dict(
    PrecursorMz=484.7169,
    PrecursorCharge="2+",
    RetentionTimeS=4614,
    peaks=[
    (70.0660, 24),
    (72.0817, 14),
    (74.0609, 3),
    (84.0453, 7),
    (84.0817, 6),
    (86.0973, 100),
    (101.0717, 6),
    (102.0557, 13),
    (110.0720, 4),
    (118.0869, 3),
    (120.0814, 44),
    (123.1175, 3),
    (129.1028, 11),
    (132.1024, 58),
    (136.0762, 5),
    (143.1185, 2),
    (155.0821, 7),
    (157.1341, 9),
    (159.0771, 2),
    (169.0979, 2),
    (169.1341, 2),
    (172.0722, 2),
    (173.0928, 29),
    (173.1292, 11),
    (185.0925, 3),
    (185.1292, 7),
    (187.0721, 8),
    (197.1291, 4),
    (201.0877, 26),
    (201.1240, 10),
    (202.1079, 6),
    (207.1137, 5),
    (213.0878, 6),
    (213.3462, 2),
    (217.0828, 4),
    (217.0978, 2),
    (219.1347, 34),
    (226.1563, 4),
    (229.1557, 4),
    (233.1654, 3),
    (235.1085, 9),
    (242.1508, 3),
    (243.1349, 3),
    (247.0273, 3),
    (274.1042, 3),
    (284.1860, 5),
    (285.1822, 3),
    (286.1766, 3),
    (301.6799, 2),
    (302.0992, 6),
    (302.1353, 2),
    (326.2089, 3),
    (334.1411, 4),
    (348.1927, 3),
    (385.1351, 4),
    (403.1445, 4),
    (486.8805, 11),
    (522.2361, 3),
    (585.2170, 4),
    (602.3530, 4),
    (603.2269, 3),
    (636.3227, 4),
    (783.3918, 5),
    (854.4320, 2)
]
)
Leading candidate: AETDGEFSL, probability 99%
Modifications: none; Molecular formula: C41H61N9O18; Monoisotopic mass: 967.4135 Da; Error: +6.0 ppm; Share of listed intensity explained: 65%; Source protein: RNA helicase aquarius (AQR, O60306); Position in protein: 132-140; Protein's organism: Homo sapiens; Precursor neutral mass: 967.419 Da; Order not fixed by the main ion series: A1-E2, D4-E6
Ion assignments: 74.0609 (T immonium), 84.0453 (E-H2O immonium), 86.0973 (L/I immonium), 102.0557 (E immonium), 120.0814 (F immonium), 132.1024 (y1), 159.0771 (internal GE-CO), 173.0928 (a2), 187.0721 (internal GE), 201.0877 (b2), 201.1240 (y2-H2O), 207.1137 (internal FS-CO), 217.0828 (internal TD), 217.0978 (internal FS-H2O), 219.1347 (y2), 235.1085 (internal FS), 274.1042 (internal TDG), 302.0992 (internal DGE), 302.1353 (b3), 334.1411 (internal GEF), 348.1927 (y3-H2O), 403.1445 (internal ETDG), 585.2170 (b6-H2O), 603.2269 (b6)

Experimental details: The origin of the sample is Homo sapiens. Sample details: strain: HAP1; material: cultured cells; extract: HLA class I immunopeptides (W6/32 immunoprecipitation). Note that the peptides were measured with no protease digestion. Tandem mass spectra were obtained on Q Exactive HF by means of HCD fragmentation.